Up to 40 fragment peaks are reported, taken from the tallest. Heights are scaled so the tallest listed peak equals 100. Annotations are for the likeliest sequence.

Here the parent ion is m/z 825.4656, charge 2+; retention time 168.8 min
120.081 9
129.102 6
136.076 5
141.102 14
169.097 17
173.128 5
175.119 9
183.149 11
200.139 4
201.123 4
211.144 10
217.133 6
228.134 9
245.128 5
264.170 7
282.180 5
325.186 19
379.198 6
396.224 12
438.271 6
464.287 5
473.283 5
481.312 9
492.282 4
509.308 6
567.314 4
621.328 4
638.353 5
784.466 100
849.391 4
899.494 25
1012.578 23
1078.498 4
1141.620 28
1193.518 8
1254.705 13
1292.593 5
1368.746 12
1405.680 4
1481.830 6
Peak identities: 638.353 y5; 228.134 b2 +VQ; 899.494 b8; 1012.578 b9 +L; 129.102 y1-H2O; 379.198 y3-H2O; 621.328 y5-NH3; 396.224 b4-NH3; 509.308 b5-NH3; 200.139 a2; 136.076 Y immonium
Candidate peptides:
* VQKGLLMELLQSYK	low

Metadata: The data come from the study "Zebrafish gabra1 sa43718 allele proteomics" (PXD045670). Origin (species): Danio rerio. Proteomics of whole brain homogenates from zebrafish larvae carrying the gabra1 sa43718 nonsense allele compared with wildtype siblings. Pools of nine brains per genotype with two biological replicates were analysed to find proteins with abnormal expression after loss of gabra1 function. Sample conditions: material: whole brain homogenate. Proteolysis: trypsin. Note that the instrument was Q Exactive.